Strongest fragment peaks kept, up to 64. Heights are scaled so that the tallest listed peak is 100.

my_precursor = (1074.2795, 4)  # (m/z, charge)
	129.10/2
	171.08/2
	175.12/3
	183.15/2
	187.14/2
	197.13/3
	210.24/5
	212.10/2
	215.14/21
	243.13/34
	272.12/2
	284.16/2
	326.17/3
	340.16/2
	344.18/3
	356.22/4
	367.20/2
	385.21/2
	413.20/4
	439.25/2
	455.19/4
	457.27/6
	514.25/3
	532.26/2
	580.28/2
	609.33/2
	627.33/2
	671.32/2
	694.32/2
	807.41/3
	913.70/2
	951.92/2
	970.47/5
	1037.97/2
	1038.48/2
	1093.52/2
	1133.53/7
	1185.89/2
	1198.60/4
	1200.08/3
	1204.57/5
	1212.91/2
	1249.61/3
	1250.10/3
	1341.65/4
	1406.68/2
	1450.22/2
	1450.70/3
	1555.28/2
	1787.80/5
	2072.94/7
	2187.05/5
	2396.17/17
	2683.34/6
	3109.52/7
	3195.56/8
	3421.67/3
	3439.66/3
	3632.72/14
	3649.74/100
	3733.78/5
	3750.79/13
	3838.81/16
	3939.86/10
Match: LEITSTPNQDSPLSEGKTPILGLDVW(diox)EHAYYLNYQNR
Confidence: highly likely
Monoisotopic mass: 4293.0866 Da | Bonds covered: 19 of 36 | Species: Bacillus subtilis | Residues the ladder does not order: L1-E2, P7-D10, S11-T18, P19-I20, G22-L23, V25-E27, Y34-N36
Fragment assignments:
y1: 175.12
int PN: 212.10
a2: 215.14
b2: 243.13
int EIT-H2O: 326.17
int PNQ: 340.16
int EIT: 344.18
b3: 356.22
int SPLS: 385.21
int DSPL: 413.20
b4-H2O: 439.25
int PNQD: 455.19
b4: 457.27
y4: 580.28
b6-H2O: 627.33
y10^2: 671.32
y5: 694.32
y6: 807.41
y14^2: 951.92
y7: 970.47
y17^2: 1093.52
y8: 1133.53
y19^2: 1198.60
y9: 1204.57
y10: 1341.65
y13: 1787.80
y16: 2072.94
y19: 2396.17
y27: 3195.56
y29-NH3: 3421.67
y31-NH3: 3632.72
y31: 3649.74
y32-NH3: 3733.78
y32: 3750.79

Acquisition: The biological source of the sample is Bacillus subtilis subsp. subtilis str. 168. Conditions of this sample: strain: 168. The peptides result from digestion with trypsin. Run on Q Exactive.